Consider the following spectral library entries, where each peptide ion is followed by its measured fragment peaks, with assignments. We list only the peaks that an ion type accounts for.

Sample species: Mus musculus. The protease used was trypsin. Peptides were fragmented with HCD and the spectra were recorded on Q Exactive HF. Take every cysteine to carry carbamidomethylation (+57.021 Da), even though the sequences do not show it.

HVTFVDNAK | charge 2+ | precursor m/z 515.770
72.081: 147 [immonium V], 84.081: 220 [immonium K-NH3], 110.072: 999 [immonium H], 120.081: 351 [immonium F], 129.102: 439 [y1-H2O]
130.086: 233 [y1-NH3], 147.113: 388 [y1], 201.123: 111 [y2-NH3], 209.140: 997 [a2], 237.134: 672 [b2]
249.125: 96 [int. TF], 332.192: 200 [y3], 447.216: 171 [y4], 506.762: 171 [precursor-H2O++], 507.252: 266 [precursor-NH3++]
529.254: 92 [y5-NH3], 676.324: 137 [y6-NH3], 699.343: 106 [b6], 794.400: 511 [y7], 893.469: 99 [y8]
Certainty: very high, 99%

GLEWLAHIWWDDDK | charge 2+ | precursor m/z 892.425
129.102: 327 [y1-H2O], 130.086: 278 [y1-NH3], 143.118: 543 [a2], 147.113: 473 [y1], 159.092: 999 [immonium W]
171.113: 736 [b2], 262.139: 682 [y2], 300.153: 547 [b3], 316.130: 240 [int. EW], 322.187: 187 [int. LAH]
377.165: 341 [y3], 486.235: 289 [b4], 492.197: 455 [y4], 557.752: 165 [y8++], 571.320: 142 [a5]
599.314: 203 [b5], 678.270: 518 [y5], 742.843: 143 [y11++], 743.346: 221 [y11++ 13C], 779.418: 179 [a7]
807.410: 488 [b7], 864.339: 817 [y6], 920.491: 437 [b8], 977.436: 499 [y7], 1106.567: 275 [b9]
1114.486: 661 [y8], 1185.531: 789 [y9], 1298.620: 469 [y10], 1484.677: 157 [y11], 1522.702: 145 [b12]
Certainty: very high, 99%